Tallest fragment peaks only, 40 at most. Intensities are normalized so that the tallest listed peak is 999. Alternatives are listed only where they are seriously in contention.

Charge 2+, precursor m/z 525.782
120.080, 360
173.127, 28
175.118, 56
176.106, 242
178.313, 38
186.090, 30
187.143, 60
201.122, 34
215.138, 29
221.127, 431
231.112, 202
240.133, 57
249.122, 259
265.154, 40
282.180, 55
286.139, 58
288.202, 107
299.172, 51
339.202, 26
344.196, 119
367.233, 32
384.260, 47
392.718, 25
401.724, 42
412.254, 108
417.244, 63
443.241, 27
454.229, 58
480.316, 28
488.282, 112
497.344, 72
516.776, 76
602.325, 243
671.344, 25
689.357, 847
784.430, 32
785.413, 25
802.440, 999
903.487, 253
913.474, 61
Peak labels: 120.080 (imm. F) | 173.127 (internal LS-CO) | 175.118 (y1) | 187.143 (internal TL-CO) | 201.122 (internal LS) | 215.138 (internal TL) | 221.127 (a2) | 231.112 (b2-H2O) | 249.122 (b2) | 288.202 (y2) | 344.196 (b3-H2O) | 392.718 (y7-H2O^2) | 401.724 (y7^2) | 417.244 (y3) | 443.241 (y8-H2O^2) | 488.282 (y4) | 516.776 (p-H2O^2) | 602.325 (y5) | 671.344 (y6-H2O) | 689.357 (y6) | 784.430 (y7-H2O) | 785.413 (y7-NH3) | 802.440 (y7) | 903.487 (y8)
Sequences that fit:
1) FTLSNAELR (99%)
Modifications: none
Theoretical neutral mass: 1049.5506 Da
Bond coverage: 8 of 8
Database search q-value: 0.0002
Stretches of unproven order: none

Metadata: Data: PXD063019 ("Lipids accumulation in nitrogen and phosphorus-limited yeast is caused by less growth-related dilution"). Species in the dataset: Yarrowia lipolytica and Rhodotorula toruloides. Sample conditions: strain: IFO0880; material: cells; method: label-free data-dependent acquisition, Orbitrap Fusion Lumos. Enzymatic digestion was performed using trypsin. Note that fragmentation was by HCD.